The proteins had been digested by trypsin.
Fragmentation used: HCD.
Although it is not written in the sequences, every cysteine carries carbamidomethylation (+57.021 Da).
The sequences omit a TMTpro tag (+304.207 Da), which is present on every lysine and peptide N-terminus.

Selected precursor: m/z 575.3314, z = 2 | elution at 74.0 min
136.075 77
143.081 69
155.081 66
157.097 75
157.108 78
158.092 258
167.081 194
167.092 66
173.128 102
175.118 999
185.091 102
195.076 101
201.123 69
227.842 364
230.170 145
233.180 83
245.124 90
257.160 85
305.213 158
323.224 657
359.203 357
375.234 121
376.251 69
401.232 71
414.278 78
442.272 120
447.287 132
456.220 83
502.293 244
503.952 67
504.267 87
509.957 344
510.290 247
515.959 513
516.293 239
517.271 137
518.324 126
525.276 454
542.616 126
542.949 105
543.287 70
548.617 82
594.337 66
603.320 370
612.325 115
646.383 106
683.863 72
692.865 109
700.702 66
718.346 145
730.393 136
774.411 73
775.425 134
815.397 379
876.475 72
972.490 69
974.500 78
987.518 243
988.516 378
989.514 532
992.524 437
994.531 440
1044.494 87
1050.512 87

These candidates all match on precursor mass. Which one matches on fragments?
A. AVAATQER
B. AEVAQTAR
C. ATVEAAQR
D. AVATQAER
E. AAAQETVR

Selected: E, AAAQETVR.

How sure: 99%
Matched peaks:
* 157.108 = y1-18
* 158.092 = y1-17
* 175.118 = y1
* 257.160 = y2-17
* 305.213 = tag ion
* 375.234 = y3
* 376.251 = b1
* 447.287 = b2
* 518.324 = b3
* 646.383 = b4
* 774.411 = y7
* 775.425 = b5
* 876.475 = b6